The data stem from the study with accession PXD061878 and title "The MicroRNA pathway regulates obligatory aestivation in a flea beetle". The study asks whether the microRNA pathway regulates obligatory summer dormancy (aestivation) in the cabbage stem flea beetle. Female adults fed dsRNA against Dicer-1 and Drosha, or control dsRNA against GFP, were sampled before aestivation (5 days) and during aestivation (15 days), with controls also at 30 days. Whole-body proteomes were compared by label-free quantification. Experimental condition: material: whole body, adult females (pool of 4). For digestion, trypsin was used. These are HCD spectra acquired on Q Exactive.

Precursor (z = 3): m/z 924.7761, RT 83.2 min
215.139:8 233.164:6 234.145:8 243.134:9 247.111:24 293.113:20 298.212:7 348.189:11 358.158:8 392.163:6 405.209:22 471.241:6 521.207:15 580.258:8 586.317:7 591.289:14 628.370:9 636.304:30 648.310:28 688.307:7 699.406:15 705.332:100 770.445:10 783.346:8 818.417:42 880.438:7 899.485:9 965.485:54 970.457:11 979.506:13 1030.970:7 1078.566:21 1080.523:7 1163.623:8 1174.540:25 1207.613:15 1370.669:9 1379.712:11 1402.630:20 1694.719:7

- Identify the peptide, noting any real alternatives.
  IALTTQAAEC[Carbamidomethyl]DPMYEIFLGGWGNSK (very high, 99%)

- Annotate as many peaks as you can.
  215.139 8 internal LT
233.164 6 ?
234.145 8 y2
243.134 9 internal EI
247.111 24 ?
293.113 20 internal YE
298.212 7 b3
348.189 11 y3
358.158 8 ?
392.163 6 internal PMY
405.209 22 y4
471.241 6 ?
521.207 15 internal PMYE
580.258 8 ?
586.317 7 ?
591.289 14 y5
628.370 9 b6
636.304 30 ?
648.310 28 y6
688.307 7 y7-NH3
699.406 15 b7
705.332 100 y7
770.445 10 b8
783.346 8 ?
818.417 42 y8
880.438 7 ?
899.485 9 b9
965.485 54 y9
970.457 11 ?
979.506 13 ?
1030.970 7 ?
1078.566 21 y10
1080.523 7 ?
1163.623 8 ?
1174.540 25 b11
1207.613 15 y11
1370.669 9 y12
1379.712 11 ?
1402.630 20 b13
1694.719 7 ?

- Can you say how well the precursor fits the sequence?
  Referenced to the computed m/z of 924.7718, the error is +4.7 ppm.

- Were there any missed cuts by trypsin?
  Missed cleavages: none.

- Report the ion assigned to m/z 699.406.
  Assignment for m/z 699.406: b7, i.e. the first 7 residues (IALTTQA), charge 1+.